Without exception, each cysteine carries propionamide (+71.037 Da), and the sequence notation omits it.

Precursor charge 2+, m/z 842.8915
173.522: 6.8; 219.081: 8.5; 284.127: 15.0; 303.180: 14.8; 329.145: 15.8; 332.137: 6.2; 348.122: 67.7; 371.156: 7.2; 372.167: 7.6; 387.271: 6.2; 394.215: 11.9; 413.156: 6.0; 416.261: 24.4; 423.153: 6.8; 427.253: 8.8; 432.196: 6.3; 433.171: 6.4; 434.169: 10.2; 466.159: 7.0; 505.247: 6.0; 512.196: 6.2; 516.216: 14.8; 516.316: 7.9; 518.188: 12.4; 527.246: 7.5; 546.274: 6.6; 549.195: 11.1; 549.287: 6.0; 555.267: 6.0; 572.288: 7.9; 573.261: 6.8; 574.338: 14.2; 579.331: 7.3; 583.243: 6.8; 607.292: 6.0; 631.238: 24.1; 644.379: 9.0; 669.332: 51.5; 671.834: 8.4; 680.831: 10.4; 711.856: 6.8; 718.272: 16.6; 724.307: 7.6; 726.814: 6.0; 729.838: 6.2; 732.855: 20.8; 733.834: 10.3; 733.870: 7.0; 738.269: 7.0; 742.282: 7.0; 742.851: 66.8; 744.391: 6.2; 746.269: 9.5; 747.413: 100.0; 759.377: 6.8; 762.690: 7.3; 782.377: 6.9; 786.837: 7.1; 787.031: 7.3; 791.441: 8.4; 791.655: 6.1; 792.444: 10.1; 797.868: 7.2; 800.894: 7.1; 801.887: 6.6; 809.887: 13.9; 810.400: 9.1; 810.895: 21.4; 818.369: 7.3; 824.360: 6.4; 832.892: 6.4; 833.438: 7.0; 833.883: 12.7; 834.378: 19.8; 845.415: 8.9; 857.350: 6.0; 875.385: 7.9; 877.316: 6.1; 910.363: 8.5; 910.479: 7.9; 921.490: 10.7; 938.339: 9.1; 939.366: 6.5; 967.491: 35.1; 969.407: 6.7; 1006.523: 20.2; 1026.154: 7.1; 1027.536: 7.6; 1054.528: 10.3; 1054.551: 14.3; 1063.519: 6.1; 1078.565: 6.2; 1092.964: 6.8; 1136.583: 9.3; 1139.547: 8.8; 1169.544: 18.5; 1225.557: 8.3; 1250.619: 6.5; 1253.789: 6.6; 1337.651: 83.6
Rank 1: AEM[+15.9949]PADSGYPAYLGAR
Probability correct: 0.99
Formula: C73H109N19O25S
Calculated mass: 1683.7563 Da
Intensity explained: 50%
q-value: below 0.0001
Species: Homo sapiens
Observed mass: 1683.768 Da
Fragment annotation: 303.180 is y3, 416.261 is y4, 579.331 is y5, 747.413 is y7, 910.479 is y8, 967.491 is y9, 1054.528 is y10, 1169.544 is y11, 1337.651 is y13, 669.332 is y13++, 742.851 is y14++, 348.122 is b3, 516.216 is b5, 631.238 is b6, 718.272 is b7, 938.339 is b9, 733.834 is y14-H2O++, 284.127 is b3-CH4SO, 910.363 is a9, 833.883 is precursor-H2O++, 834.378 is precursor-NH3++, 371.156 is int. PADS, 423.153 is int. DSGY

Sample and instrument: The sample under study is from Homo sapiens. Sample details: material: cerebral cortex; clinical group: chronic traumatic encephalopathy; extract: sarkosyl-insoluble fraction. Protease: trypsin. Instrument used: timsTOF Pro.